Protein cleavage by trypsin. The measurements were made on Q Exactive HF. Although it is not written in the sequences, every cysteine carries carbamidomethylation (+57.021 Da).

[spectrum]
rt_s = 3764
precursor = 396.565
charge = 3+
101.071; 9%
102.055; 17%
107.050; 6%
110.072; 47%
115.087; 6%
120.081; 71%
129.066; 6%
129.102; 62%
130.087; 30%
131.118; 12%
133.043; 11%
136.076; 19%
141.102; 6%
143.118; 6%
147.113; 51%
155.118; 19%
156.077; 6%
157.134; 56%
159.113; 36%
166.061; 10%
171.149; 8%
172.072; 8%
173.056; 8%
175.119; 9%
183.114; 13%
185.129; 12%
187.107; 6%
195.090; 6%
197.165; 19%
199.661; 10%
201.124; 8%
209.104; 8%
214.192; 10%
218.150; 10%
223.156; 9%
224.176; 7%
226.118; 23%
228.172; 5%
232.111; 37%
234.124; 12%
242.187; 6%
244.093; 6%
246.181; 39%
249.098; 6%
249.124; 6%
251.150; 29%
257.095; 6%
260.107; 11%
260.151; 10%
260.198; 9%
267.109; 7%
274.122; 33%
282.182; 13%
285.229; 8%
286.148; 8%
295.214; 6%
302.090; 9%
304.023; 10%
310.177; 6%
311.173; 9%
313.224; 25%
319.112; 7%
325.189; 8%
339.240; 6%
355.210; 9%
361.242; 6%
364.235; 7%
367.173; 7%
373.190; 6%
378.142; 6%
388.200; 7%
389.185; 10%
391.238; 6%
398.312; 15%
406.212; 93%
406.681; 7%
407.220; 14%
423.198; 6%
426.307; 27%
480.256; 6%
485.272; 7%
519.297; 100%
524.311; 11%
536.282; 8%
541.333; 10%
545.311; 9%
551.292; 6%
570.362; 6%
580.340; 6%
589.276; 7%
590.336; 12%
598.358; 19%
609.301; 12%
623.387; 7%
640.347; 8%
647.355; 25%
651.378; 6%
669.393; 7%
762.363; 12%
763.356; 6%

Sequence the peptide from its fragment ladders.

For the precursor at m/z 396.565 in charge state 3+, the neutral mass is 1186.673 Da.

y series, C-terminal residue first, counted from water plus a proton (19.018):
y1 147.113: +128.095 = K
y2 246.181: +99.068 = V
y3 406.212: +160.031 = C(+57.02)
y4 519.297: +113.085 = L/I
y5 590.336: +71.039 = A
y6 647.355: +57.019 = G
Whole peptide (MH+) minus the last y ion: 540.33 = a stretch of undetermined residues

b ladder (N-terminus first), start = proton (1.007):
b2 242.187: +241.180 = a mass that would fit K + L/I
b3 313.224: +71.037 = A
b4 426.307: +113.083 = L/I
b5 541.333: +115.026 = D
b6 598.358: +57.025 = G
b7 669.393: +71.035 = A

The steps fix <241.180>ALDGALCVK, where a mass stands for residues that they leave open. Any L could be I.

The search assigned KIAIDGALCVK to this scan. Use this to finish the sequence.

KI accounts for the 241.180 gap (calc. 241.179).
The peptide's calculated mass is 1186.674 Da.

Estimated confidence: high
Peak assignments:
y4: 519.297
y3: 406.212
y1-H2O: 129.102
y1: 147.113
y2: 246.181
y1-NH3: 130.087
b4: 426.307
b3: 313.224
y6: 647.355
b6: 598.358
a4: 398.312
y5: 590.336
b5-NH3: 524.311
immonium C(cam): 133.043
y3-NH3: 389.185
b5: 541.333
a2: 214.192
y4++: 260.151
a3: 285.229
y3-H2O: 388.200
b7: 669.393
b2-H2O: 224.176
int. DGA: 244.093
a6: 570.362
int. LCV: 373.190
b3-H2O: 295.214
b7-H2O: 651.378
b6-H2O: 580.340
b2: 242.187
y2-H2O: 228.172